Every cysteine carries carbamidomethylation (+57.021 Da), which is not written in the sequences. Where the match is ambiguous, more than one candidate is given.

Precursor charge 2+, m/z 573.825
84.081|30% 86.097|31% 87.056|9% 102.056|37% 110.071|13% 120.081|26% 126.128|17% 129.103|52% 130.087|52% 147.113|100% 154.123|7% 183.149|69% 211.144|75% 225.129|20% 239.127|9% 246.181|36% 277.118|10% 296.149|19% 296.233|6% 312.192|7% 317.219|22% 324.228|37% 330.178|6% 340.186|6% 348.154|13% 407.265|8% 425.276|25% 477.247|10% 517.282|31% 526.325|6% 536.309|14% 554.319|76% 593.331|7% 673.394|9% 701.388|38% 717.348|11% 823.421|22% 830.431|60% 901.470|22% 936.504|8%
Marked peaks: {"y1": 147.113, "y3": 407.265, "y4": 536.309, "y5": 593.331, "y9^2+": 517.282, "b4": 425.276, "b5": 554.319, "y1-H2O": 129.103, "y1-NH3": 130.087, "a5": 526.325, "internal LTP": 312.192, "imm(K-NH3)": 84.081, "imm(L/I)": 86.097, "imm(E)": 102.056, "imm(F)": 120.081}
Putative peptide: ILTPEGEIFK [likely, 70%]; or ILPTEGEIFK [long shot, 15%]
Neutral mass: 1145.635 Da

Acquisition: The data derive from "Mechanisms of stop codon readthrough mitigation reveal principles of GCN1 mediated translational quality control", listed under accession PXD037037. Species in the dataset: Caenorhabditis elegans and Homo sapiens. Digested with trypsin. How were the spectra acquired? On Q Exactive HF, using HCD.